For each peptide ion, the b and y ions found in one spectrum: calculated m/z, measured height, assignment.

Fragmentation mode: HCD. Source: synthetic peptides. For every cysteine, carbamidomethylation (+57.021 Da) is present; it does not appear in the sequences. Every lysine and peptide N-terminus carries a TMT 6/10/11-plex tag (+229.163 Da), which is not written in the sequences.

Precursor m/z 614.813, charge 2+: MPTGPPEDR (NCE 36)
175.1190 61 y(1)
290.1459 35 y(2)
307.1506 1 y(5)++
361.2107 75 b(1)
434.7116 3 y(8)++
458.2635 3 b(2)
516.2413 3 y(4)
559.3112 9 b(3)
613.2940 10 y(5)
616.3326 44 b(4)
670.3155 12 y(6)
713.3854 2 b(5)
771.3632 8 y(7)
868.4159 100 y(8)
939.4807 12 b(7)
1054.5077 17 b(8)

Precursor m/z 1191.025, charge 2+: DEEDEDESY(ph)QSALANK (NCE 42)
345.1971 100 b(1)
376.2757 67 y(1)
474.2397 43 b(2)
490.3187 54 y(2)
561.3558 56 y(3)
603.2823 31 b(3)
674.4398 24 y(4)
718.3093 86 b(4)
745.4769 13 y(5)
832.5090 12 y(6)
847.3519 20 b(5)
960.5676 6 y(7)
962.3788 56 b(6)
1091.4214 20 b(7)
1178.4535 12 b(8)
1421.4832 3 b(9)
1549.5416 2 b(10)

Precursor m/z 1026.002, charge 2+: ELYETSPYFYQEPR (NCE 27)
175.1190 6 y(1)
272.1717 100 y(2)
359.2128 54 b(1)
401.2143 5 y(3)
472.2969 44 b(2)
529.2729 5 y(4)
635.3602 27 b(3)
692.3362 7 y(5)
764.4028 32 b(4)
839.4046 4 y(6)
865.4504 16 b(5)
952.4825 25 b(6)
1002.4680 2 y(7)
1099.5208 17 y(8)
1186.5527 11 y(9)
1212.5986 5 b(8)
1287.6005 11 y(10)
1359.6670 6 b(9)
1416.6431 7 y(11)
1522.7303 2 b(10)
1579.7063 6 y(12)
1692.7904 3 y(13)
1779.8315 2 b(12)